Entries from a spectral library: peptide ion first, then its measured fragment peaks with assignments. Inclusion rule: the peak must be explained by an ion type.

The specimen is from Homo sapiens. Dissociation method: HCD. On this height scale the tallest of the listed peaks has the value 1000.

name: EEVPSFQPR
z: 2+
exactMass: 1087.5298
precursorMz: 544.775
mass_to_charge: [120.08,157.10,167.08,175.12,185.09,231.10,241.08,255.15,259.09,272.17,340.15,358.16,366.20,400.23,415.73,460.22,547.30,616.32,634.33,713.37,714.36,731.39,830.45]
relInt: [11,28,18,21,39,133,126,21,386,59,25,26,370,36,23,39,97,12,177,20,29,1000,76]
label: ["imm. F","internal PS-CO","internal PS-H2O","y1","internal PS","a2","b2-H2O","y2-NH3","b2","y2","b3-H2O","b3","y6 2+","y3","y7 2+","internal PSFQ","y4","y5-H2O","y5","y6-H2O","y6-NH3","y6","y7"]
Assignment confidence: 99%

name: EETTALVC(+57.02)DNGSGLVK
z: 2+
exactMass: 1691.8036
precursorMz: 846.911
mass_to_charge: [102.06,129.10,130.09,147.11,173.09,185.09,185.13,203.10,231.10,241.08,246.18,256.13,259.09,274.14,286.18,342.13,360.14,387.22,416.29,443.18,503.32,514.21,532.23,560.34,627.30,674.38,789.41,932.42,949.44,1048.51,1161.59,1232.63,1333.68]
relInt: [77,91,78,155,95,258,87,62,273,218,98,192,349,97,82,223,88,63,252,245,137,303,105,237,94,346,198,115,1000,943,524,266,125]
label: ["a1","y1-H2O","y1-NH3","y1","internal TA","internal TT-H2O","internal AL","internal TT","a2","b2-H2O","y2","internal TTA-H2O","b2","internal TTA","internal TAL","b3-H2O","b3","internal TTAL","y4","b4-H2O","y5","b5-H2O","b5","y6","b6-H2O","y7","y8","y9-NH3","y9","y10","y11","y12","y13"]
Assignment confidence: 99%

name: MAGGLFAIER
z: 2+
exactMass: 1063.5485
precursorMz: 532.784
mass_to_charge: [120.08,158.09,175.09,175.12,186.09,203.09,219.12,228.14,260.11,287.14,299.17,304.16,317.13,400.22,402.22,417.25,430.21,488.28,618.33,635.35,748.44,805.46,845.45,862.48,933.52]
relInt: [115,19,388,143,25,175,15,41,51,19,50,50,49,15,64,73,16,222,18,499,105,135,20,1000,506]
label: ["imm. F","y1-NH3","a2","y1","internal AGG","b2","internal FA","internal GGL","b3","y2-NH3","internal AGGL","y2","b4","y3-NH3","a5","y3","b5","y4","y5-NH3","y5","y6","y7","y8-NH3","y8","y9"]
Assignment confidence: 99%

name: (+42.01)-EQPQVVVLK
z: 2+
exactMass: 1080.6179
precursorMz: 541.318
mass_to_charge: [129.10,130.09,144.07,147.11,172.06,226.12,242.19,260.20,282.11,300.12,325.19,359.27,391.76,424.26,458.34,523.33,557.40,624.30,636.41,782.52,893.55,910.58]
relInt: [88,71,190,162,548,117,14,114,18,164,115,196,91,81,215,111,104,37,70,1000,79,20]
label: ["y1-H2O","y1-NH3","a1","y1","b1","internal QP","y2-H2O","y2","b2-H2O","b2","internal PQV","y3","y7 2+","internal PQVV","y4","internal PQVVV","y5","b5","internal PQVVVL","y7","y8-NH3","y8"]
Assignment confidence: 99%

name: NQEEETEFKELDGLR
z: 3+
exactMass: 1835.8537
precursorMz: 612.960
mass_to_charge: [120.08,175.12,213.09,226.08,231.10,241.08,243.11,259.09,345.23,355.13,372.15,415.74,460.25,489.28,544.79,573.34,604.32,659.84,660.33,668.84,702.38,724.36,733.36,788.88,797.88,830.47,853.40,977.54,1207.63]
relInt: [254,198,81,426,118,116,464,69,834,66,72,92,316,292,97,412,449,93,261,260,1000,420,625,443,846,340,180,335,220]
label: ["imm. F","y1","internal ET-H2O","b2-NH3","internal ET","internal EE-H2O","b2","internal EE","y3","b3-NH3","b3","y7 2+","y4","y8 2+","y9-H2O 2+","y5","y10 2+","y11-H2O 2+","y11-NH3 2+","y11 2+","y6","y12-H2O 2+","y12 2+","y13-H2O 2+","y13 2+","y7","y14-NH3 2+","y8","y10"]
Assignment confidence: 99%

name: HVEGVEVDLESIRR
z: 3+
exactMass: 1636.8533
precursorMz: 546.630
mass_to_charge: [110.07,175.12,209.14,229.12,237.14,266.17,286.14,348.17,387.24,494.28,522.27,636.85,651.31,692.37,701.37,750.91,773.47,865.41,871.47]
relInt: [533,191,621,57,388,89,51,108,523,135,48,261,110,217,1000,562,92,103,71]
label: ["imm. H","y1","a2","internal VE","b2","y4 2+","internal VEG","b3-H2O","y6 2+","y8 2+","b5","y11 2+","b6","y12-H2O 2+","y12 2+","y13 2+","y6","b8","y7-NH3"]
Assignment confidence: 99%